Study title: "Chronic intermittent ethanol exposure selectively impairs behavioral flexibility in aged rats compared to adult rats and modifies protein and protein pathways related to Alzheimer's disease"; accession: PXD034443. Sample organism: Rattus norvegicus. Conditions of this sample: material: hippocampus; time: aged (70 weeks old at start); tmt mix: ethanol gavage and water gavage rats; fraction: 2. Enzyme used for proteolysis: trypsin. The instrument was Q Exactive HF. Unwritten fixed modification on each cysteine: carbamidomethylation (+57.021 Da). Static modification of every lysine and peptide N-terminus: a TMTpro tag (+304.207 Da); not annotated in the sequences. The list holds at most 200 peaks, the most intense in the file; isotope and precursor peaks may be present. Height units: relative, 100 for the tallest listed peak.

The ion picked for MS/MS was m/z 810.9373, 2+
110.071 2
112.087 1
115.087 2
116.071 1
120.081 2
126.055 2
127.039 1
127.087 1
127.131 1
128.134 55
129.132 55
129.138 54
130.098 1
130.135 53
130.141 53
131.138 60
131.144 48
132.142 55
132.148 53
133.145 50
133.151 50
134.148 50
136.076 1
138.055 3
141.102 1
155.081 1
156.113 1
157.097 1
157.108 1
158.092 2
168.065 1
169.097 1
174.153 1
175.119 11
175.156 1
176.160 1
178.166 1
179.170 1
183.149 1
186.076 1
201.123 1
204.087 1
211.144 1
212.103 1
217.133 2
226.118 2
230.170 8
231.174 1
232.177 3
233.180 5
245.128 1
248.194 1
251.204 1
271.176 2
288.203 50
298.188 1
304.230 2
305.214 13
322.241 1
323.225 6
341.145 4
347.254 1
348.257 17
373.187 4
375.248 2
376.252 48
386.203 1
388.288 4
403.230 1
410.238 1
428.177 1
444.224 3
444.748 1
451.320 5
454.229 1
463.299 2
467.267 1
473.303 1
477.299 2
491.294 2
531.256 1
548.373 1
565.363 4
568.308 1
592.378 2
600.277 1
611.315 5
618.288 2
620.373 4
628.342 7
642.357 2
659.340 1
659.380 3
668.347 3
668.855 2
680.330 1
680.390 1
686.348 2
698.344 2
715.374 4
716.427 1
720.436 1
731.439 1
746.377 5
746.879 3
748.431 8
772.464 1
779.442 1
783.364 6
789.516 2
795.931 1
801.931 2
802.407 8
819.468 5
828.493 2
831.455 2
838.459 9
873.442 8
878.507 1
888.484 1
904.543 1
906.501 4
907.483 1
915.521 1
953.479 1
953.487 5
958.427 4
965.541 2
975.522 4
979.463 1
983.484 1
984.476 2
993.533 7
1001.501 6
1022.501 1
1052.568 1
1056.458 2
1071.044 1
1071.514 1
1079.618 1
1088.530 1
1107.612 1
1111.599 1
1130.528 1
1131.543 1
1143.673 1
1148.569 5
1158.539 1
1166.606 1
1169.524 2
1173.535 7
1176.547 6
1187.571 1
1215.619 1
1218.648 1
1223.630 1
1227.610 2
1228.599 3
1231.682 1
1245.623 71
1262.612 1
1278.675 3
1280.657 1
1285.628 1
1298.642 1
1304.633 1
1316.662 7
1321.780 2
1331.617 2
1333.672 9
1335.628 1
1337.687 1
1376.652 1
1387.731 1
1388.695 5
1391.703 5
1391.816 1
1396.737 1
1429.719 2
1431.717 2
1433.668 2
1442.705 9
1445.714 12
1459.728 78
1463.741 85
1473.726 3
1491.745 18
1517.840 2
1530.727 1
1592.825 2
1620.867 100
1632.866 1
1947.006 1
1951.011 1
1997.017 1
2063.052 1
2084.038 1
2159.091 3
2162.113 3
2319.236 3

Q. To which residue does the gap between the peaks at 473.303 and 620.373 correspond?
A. The spacing comes out at 147.070. That corresponds to phenylalanine (F), residue mass 147.068.

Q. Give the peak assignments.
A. 175.119 [y(1)], 288.203 [y(2)], 403.230 [y(3)], 628.342 [y(5)], 715.374 [y(6)], 802.407 [y(7)], 873.442 [y(8)], 1001.501 [y(9)], 1148.569 [y(10)], 1245.623 [y(11)], 376.252 [b(1)], 473.303 [b(2)], 620.373 [b(3)], 748.431 [b(4)], 819.468 [b(5)], 906.501 [b(6)], 993.533 [b(7)], 1218.648 [b(9)], 1333.672 [b(10)], 157.108 [y(1)-18], 158.092 [y(1)-17], 271.176 [y(2)-17], 386.203 [y(3)-17], 611.315 [y(5)-17], 698.344 [y(6)-17], 983.484 [y(9)-18], 984.476 [y(9)-17], 1227.610 [y(11)-18], 1228.599 [y(11)-17], 888.484 [b(6)-18], 975.522 [b(7)-18], 1429.719 [b(11)-17], 348.257 [a(1)], 592.378 [a(3)], 720.436 [a(4)], 878.507 [a(6)], 965.541 [a(7)], 801.931 [precursor-18^2], 1620.867 [precursor], 341.145 [internal PQD], 373.187 [internal PFQ], 428.177 [internal SPQD], 444.224 [internal PFQA], 454.229 [internal PQDL], 531.256 [internal PFQAS], 618.288 [internal PFQASS], 112.087 [immonium R-17], 120.081 [immonium F], 305.214 [tag ion], 127.131 [reporter ion], 128.134 [reporter ion], 129.132 [reporter ion], 129.138 [reporter ion], 130.135 [reporter ion], 130.141 [reporter ion], 131.138 [reporter ion], 131.144 [reporter ion], 132.142 [reporter ion], 132.148 [reporter ion], 133.145 [reporter ion], 133.151 [reporter ion], 134.148 [reporter ion]

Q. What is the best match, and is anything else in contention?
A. APFQASSPQDLR
Posterior probability: 0.99

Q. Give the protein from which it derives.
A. Serine/threonine-protein kinase (Ulk1, D3ZMG0), residues 219 to 230.

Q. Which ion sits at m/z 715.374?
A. m/z: 715.374 | Ion: y(6) | Description: the last 6 residues (SPQDLR), charge 1+

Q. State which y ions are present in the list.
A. y1, y2, y3, y5, y6, y7, y8, y9, y10 and y11.